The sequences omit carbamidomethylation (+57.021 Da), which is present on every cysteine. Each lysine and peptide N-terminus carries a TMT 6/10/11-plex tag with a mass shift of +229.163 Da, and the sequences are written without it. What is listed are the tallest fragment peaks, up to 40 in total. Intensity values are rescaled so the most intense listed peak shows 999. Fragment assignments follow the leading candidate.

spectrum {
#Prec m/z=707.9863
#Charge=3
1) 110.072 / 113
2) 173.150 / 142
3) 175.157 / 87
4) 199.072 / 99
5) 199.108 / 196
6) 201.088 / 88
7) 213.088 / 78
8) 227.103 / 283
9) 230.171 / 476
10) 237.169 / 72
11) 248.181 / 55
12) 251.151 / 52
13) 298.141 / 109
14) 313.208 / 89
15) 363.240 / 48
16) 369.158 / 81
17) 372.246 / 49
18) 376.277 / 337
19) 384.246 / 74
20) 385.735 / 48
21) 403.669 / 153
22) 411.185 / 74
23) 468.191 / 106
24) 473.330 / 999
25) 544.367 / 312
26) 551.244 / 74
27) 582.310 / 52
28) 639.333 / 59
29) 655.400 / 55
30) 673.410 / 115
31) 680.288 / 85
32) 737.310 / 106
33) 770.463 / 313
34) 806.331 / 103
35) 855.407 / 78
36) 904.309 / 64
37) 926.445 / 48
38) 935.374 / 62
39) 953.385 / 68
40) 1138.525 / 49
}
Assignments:
ion	m/z
y1+ +K	376.277
y2+ +P	473.330
y2++	237.169
y3+ +A	544.367
y4+ +E	673.410
y5+ +P	770.463
y5++	385.735
b1+ +T(+79.97)	411.185
y4-H2O+	655.400
b2-H3PO4+	384.246
b3-H3PO4+	551.244
b4-H3PO4+	680.288
b5-H3PO4+	737.310
b6-H2O+	904.309
b7-H3PO4+	953.385
internal TP	199.108
internal EA	201.088
internal PE	227.103
internal PEA	298.141
tag ion	230.171
Possible identities:
1. T(+79.97)AS(+79.97)EGSEAETPEAPK, 0.99
Elemental formula: C77[13C]8H140N18[15N]2O38P2
Theoretical neutral mass: 2120.9322 Da
Precursor error: +2.3 ppm
Explained intensity: 71%
Backbone bonds with an ion: 6 of 14
Protein's organism: Mus musculus

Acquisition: In terms of species, the sample is from Mus musculus. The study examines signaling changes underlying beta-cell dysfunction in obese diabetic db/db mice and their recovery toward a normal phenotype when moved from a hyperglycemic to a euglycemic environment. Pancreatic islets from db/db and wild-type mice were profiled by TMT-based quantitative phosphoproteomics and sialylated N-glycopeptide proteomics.